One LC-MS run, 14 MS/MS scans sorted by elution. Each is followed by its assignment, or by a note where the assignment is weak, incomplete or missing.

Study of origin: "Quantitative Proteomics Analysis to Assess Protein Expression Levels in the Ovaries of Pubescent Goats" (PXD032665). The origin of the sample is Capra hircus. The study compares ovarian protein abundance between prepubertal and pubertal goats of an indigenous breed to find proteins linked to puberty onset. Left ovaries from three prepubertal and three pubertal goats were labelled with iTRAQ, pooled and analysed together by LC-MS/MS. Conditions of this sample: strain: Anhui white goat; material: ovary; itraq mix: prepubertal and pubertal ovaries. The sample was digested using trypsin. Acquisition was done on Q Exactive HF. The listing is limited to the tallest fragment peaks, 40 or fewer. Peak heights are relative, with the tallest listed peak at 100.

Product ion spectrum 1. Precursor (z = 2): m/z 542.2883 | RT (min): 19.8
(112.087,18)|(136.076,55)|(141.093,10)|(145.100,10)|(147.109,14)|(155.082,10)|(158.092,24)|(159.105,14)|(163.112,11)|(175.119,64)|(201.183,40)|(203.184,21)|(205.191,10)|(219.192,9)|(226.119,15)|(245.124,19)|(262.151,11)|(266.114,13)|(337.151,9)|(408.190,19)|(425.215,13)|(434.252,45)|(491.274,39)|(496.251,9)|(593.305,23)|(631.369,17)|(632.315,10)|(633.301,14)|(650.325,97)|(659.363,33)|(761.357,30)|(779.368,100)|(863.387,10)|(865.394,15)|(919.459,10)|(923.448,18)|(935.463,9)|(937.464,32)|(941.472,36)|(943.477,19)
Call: [iTRAQ8plex]-EGPAYSR (high, 99%)
Mass error: -3.9 ppm
Share of listed intensity explained: 55%
Labelled peaks: 112.087 immonium R-NH3, 136.076 immonium Y, 155.082 internal GP, 158.092 y1-NH3, 175.119 y1, 226.119 internal GPA, 245.124 y2-NH3, 262.151 y2, 408.190 y3-NH3, 425.215 y3, 434.252 b1, 491.274 b2, 496.251 y4, 593.305 y5, 631.369 a4, 632.315 y6-H2O, 633.301 y6-NH3, 650.325 y6, 659.363 b4

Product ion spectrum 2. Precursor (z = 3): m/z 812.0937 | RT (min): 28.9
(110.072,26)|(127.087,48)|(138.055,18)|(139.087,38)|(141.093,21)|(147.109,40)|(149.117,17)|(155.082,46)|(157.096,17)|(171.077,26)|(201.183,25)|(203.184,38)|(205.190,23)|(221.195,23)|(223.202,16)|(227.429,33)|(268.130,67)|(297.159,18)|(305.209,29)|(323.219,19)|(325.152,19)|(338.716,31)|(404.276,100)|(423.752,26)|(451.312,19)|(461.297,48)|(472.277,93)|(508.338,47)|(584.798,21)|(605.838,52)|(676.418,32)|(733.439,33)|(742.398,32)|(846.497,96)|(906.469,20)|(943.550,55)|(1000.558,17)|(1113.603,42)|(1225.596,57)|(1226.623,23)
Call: [iTRAQ8plex]-GPP[Oxidation]GP[Oxidation]P[Oxidation]GPPAGSP[Oxidation]GPP[Oxidation]GAPGK[iTRAQ8plex] (very low, 15%) / [iTRAQ8plex]-GP[Oxidation]P[Oxidation]GPP[Oxidation]GPPAGSP[Oxidation]GPP[Oxidation]GAPGK[iTRAQ8plex] (very low, 15%)
Labelled peaks for the first candidate: 305.209 whole tag, 338.716 y4++, 423.752 y6++, 451.312 y1, 472.277 y7++, 508.338 y2, 676.418 y4, 733.439 y5, 742.398 b5, 846.497 y6, 943.550 y7, 1000.558 y8, 1113.603 y9

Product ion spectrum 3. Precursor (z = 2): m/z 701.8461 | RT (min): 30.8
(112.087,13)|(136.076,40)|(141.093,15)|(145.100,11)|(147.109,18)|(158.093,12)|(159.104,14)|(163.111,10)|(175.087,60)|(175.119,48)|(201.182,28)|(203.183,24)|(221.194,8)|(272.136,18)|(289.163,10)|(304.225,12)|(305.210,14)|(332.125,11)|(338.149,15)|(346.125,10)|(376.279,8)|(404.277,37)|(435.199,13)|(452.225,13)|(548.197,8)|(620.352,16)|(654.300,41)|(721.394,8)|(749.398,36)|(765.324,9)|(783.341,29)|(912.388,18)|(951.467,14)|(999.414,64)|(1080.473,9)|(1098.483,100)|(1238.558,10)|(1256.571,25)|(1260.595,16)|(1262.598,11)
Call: [iTRAQ8plex]-VSEEW[Oxidation]YNR (fairly high, 90%)
Mass error: -3.9 ppm
Share of listed intensity explained: 55%
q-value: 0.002
Labelled peaks: 112.087 immonium R-NH3, 136.076 immonium Y, 158.093 y1-NH3, 175.119 y1, 272.136 y2-NH3, 289.163 y2, 305.210 whole tag, 332.125 internal EW[Oxidation], 346.125 internal SEE, 376.279 a1, 404.277 b1, 435.199 y3-NH3, 452.225 y3, 548.197 internal SEEW[Oxidation], 620.352 b3, 654.300 y4, 749.398 b4, 765.324 y5-H2O, 783.341 y5, 912.388 y6, 951.467 b5, 999.414 y7

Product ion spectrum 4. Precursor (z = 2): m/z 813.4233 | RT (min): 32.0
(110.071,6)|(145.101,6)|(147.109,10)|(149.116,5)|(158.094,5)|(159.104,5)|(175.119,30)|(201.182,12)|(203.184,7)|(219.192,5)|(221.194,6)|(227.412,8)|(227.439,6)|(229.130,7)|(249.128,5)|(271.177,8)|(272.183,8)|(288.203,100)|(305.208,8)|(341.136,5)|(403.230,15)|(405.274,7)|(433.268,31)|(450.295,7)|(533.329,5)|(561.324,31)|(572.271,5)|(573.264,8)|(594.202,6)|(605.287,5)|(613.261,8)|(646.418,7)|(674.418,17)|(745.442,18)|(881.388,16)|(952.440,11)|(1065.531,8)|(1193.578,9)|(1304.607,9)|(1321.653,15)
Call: [iTRAQ8plex]-QQLAP[Oxidation]YSDDLR (medium, 75%)
Labelled peaks: 158.094 y1-NH3, 175.119 y1, 271.177 y2-NH3, 288.203 y2, 403.230 y3, 405.274 a1, 433.268 b1, 533.329 a2, 561.324 b2, 594.202 internal P[Oxidation]YSDD, 605.287 y5, 646.418 a3, 674.418 b3, 745.442 b4, 881.388 y7, 952.440 y8, 1065.531 y9, 1193.578 y10

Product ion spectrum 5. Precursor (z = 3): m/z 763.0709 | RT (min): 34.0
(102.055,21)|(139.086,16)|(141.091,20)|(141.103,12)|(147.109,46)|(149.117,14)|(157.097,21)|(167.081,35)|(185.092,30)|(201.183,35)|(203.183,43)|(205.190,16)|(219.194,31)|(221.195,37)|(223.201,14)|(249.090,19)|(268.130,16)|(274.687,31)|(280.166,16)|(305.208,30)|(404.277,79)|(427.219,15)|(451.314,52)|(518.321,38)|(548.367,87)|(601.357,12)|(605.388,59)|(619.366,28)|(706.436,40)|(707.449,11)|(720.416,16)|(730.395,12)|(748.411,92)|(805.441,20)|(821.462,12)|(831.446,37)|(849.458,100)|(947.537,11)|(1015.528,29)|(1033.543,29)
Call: [iTRAQ8plex]-VNTETPSLEGTM[Oxidation]TGPK[iTRAQ8plex] isolated at M+1 (high, 99%)
Share of listed intensity explained: 73%
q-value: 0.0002
Labelled peaks: 102.055 immonium E, 157.097 internal PS-CO, 167.081 internal PS-H2O, 185.092 internal PS, 249.090 internal TM[Oxidation], 274.687 y2++, 305.208 whole tag, 404.277 b1, 427.219 internal PSLE, 451.314 y1, 518.321 b2, 548.367 y2, 601.357 b3-H2O, 605.388 y3, 619.366 b3, 706.436 y4, 720.416 a4, 730.395 b4-H2O, 748.411 b4, 821.462 a5, 831.446 b5-H2O, 849.458 b5, 947.537 y7-CH4SO, 1015.528 b7-H2O, 1033.543 b7

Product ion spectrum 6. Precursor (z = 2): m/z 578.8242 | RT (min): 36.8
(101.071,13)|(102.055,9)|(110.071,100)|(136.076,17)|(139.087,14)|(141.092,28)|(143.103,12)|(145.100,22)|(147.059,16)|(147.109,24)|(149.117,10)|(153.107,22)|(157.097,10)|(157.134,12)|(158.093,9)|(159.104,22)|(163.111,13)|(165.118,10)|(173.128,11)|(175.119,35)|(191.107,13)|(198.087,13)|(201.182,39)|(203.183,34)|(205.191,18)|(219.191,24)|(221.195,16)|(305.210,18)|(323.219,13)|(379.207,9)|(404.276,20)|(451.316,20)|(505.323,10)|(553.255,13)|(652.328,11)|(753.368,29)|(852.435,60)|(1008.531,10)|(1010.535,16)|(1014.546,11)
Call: [iTRAQ8plex]-VTVC[Propionamide]FGR (fairly high, 90%)
Mass error: -3.3 ppm
Share of listed intensity explained: 19%
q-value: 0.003
Labelled peaks: 158.093 y1-NH3, 175.119 y1, 305.210 whole tag, 379.207 y3, 404.276 b1, 505.323 b2, 553.255 y4, 652.328 y5, 753.368 y6

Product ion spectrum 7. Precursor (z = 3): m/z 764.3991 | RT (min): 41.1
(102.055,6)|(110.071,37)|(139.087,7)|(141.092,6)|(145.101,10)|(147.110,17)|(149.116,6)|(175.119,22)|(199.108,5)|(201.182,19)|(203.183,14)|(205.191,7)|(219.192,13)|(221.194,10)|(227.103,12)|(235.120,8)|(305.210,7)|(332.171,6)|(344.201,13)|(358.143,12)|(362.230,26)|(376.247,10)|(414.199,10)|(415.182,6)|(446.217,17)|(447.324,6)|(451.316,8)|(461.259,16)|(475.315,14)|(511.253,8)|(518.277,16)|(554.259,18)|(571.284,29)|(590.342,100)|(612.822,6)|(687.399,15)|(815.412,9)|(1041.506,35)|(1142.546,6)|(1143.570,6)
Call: [iTRAQ8plex]-GIDPPHNLTPEMIPPSDR isolated at M+1 (high, 99%)
Share of listed intensity explained: 71%
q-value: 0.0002
Labelled peaks: 102.055 immonium E, 110.071 immonium H, 175.119 y1, 199.108 internal TP, 227.103 internal PE, 235.120 internal PH, 305.210 whole tag, 332.171 internal PPH, 358.143 internal PEM, 362.230 b1, 446.217 internal PPHN, 447.324 a2, 461.259 b6++, 475.315 b2, 518.277 b7++, 554.259 y5-NH3, 571.284 y5, 590.342 b3, 687.399 b4, 815.412 y7, 1041.506 y9, 1142.546 y10

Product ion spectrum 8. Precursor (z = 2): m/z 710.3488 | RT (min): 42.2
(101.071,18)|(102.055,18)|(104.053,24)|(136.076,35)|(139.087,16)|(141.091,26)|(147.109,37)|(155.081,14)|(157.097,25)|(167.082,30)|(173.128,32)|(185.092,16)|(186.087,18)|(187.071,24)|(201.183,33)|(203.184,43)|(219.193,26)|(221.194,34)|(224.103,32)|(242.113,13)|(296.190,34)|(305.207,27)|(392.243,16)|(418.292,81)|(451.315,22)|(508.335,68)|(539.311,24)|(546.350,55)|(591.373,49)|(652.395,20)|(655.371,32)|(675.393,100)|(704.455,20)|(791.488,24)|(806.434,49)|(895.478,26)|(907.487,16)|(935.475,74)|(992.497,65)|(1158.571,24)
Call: [iTRAQ8plex]-SFLQDYGTQG (low, 45%)
Labelled peaks: 101.071 immonium Q, 136.076 immonium Y, 186.087 y2-H2O, 187.071 y2-NH3, 392.243 b1, 539.311 b2, 652.395 b3, 895.478 b5

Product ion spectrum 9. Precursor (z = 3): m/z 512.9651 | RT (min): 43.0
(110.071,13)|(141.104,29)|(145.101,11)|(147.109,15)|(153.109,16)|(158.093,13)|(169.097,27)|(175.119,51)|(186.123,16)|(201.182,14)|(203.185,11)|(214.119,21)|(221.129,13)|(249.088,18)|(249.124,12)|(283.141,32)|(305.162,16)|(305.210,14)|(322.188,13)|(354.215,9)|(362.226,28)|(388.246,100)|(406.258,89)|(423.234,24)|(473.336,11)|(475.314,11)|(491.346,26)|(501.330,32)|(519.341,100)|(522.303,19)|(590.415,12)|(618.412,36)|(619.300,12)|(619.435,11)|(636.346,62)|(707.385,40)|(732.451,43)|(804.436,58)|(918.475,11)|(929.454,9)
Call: [iTRAQ8plex]-TLVNPANVTFR isolated at M+1 (high, 99%)
Share of listed intensity explained: 74%
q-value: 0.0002
Labelled peaks: 141.104 internal PA-CO, 158.093 y1-NH3, 169.097 internal PA, 175.119 y1, 186.123 internal VN-CO, 214.119 internal VN, 221.129 internal TF-CO, 249.124 internal TF, 283.141 internal NPA, 305.162 y2-NH3, 305.210 whole tag, 322.188 y2, 406.258 b1, 423.234 y3, 491.346 a2, 501.330 b2-H2O, 519.341 b2, 522.303 y4, 590.415 a3, 618.412 b3, 636.346 y5, 707.385 y6, 732.451 b4, 804.436 y7, 918.475 y8

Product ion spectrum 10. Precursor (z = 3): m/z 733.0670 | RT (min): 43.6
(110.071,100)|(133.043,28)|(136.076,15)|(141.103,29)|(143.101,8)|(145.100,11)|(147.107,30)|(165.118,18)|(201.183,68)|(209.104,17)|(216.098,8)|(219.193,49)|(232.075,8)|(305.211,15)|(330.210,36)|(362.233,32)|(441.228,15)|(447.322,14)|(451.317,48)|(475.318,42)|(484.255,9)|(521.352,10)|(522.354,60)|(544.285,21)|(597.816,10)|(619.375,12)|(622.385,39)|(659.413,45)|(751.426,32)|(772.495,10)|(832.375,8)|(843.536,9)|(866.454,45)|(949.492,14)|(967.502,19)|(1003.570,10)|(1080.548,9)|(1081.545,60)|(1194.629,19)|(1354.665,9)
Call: [iTRAQ8plex]-GLFEDTNLC[Carbamidomethyl]AIHAK[iTRAQ8plex] (high, 99%)
Mass error: -1.4 ppm
Share of listed intensity explained: 69%
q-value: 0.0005
Labelled peaks: 110.071 immonium H, 133.043 immonium C(cam), 209.104 internal HA, 216.098 internal TN, 232.075 internal C[Carbamidomethyl]A, 305.211 whole tag, 330.210 y3++, 362.233 b1, 447.322 a2, 451.317 y1, 475.318 b2, 522.354 y2, 622.385 b3, 659.413 y3, 751.426 b4, 772.495 y4, 843.536 y5, 866.454 b5, 949.492 b6-H2O, 967.502 b6, 1003.570 y6, 1081.545 b7, 1194.629 b8, 1354.665 b9

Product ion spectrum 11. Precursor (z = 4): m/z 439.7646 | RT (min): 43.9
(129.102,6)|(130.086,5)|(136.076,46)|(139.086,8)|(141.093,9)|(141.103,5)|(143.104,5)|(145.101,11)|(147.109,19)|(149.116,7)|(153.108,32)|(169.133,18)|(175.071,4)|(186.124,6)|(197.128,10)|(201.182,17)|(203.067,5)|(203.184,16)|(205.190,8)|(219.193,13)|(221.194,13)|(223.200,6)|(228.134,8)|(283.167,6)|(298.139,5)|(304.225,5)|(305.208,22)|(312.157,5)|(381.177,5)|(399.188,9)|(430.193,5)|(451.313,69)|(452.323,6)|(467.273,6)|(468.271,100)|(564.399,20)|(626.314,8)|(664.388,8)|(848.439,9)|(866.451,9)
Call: [iTRAQ8plex]-YPVN[Deamidated]SINVLK[iTRAQ8plex] (fairly high, 90%) / [iTRAQ8plex]-YPVNSIN[Deamidated]VLK[iTRAQ8plex] (very low, 5%)
Mass error: -5.6 ppm
Share of listed intensity explained: 54%
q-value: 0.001
Labelled peaks for the first candidate: 136.076 immonium Y, 169.133 internal PV-CO, 197.128 internal PV, 305.208 whole tag, 451.313 y1, 468.271 b1, 564.399 y2, 664.388 b3, 848.439 b5-H2O, 866.451 b5

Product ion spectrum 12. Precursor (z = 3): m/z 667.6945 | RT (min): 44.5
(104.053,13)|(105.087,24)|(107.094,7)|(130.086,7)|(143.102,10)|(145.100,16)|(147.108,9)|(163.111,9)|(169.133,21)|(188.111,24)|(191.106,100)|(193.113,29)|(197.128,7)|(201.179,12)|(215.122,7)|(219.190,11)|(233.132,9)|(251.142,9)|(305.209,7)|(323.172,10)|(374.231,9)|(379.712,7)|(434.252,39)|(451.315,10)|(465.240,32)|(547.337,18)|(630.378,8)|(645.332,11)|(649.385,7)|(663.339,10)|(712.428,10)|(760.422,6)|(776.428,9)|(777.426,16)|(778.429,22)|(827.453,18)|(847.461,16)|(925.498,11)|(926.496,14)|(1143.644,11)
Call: [iTRAQ8plex]-C[Carbamidomethyl]PTLAMPVN[Deamidated]GGFK[iTRAQ8plex] (fairly high, 90%)
Mass error: -3.4 ppm
Share of listed intensity explained: 22%
Labelled peaks: 104.053 immonium M, 305.209 whole tag, 451.315 y1, 465.240 b1, 645.332 b3-H2O, 663.339 b3, 712.428 y4, 776.428 b4, 827.453 y5, 847.461 b5

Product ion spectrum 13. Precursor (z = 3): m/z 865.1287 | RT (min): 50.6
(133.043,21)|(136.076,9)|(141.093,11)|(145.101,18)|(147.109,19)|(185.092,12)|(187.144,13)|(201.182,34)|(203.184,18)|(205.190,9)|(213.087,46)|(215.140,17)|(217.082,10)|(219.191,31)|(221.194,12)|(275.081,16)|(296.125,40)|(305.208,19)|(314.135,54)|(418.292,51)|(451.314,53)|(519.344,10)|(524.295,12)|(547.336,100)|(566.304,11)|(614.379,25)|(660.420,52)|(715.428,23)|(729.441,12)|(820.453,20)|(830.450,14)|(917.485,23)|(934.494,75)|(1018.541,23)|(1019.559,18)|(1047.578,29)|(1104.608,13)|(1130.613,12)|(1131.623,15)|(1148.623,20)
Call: [iTRAQ8plex]-LEIC[Carbamidomethyl]NLTPDTLTSDTYK[iTRAQ8plex] isolated at M+1 (high, 99%)
Share of listed intensity explained: 78%
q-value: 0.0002
Labelled peaks: 133.043 immonium C(cam), 136.076 immonium Y, 185.092 internal PD-CO, 187.144 internal LT-CO, 213.087 internal PD, 215.140 internal LT, 217.082 internal DT, 275.081 internal C[Carbamidomethyl]N, 296.125 internal TPD-H2O, 314.135 internal TPD, 418.292 b1, 451.314 y1, 519.344 a2, 547.336 b2, 566.304 y7++, 614.379 y2, 660.420 b3, 715.428 y3, 820.453 b4, 830.450 y4, 917.485 y5, 934.494 b5, 1018.541 y6, 1047.578 b6, 1130.613 b7-H2O, 1131.623 y7, 1148.623 b7

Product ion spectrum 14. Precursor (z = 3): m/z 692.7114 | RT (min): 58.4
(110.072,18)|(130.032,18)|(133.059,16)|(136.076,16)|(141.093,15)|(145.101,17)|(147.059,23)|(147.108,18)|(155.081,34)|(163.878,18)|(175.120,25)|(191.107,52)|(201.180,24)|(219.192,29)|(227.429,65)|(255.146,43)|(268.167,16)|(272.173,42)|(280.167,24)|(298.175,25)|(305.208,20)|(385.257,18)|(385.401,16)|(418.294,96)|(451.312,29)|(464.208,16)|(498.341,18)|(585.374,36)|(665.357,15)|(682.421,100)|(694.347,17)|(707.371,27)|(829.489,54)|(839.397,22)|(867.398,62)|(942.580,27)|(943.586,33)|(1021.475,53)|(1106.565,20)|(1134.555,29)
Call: unknown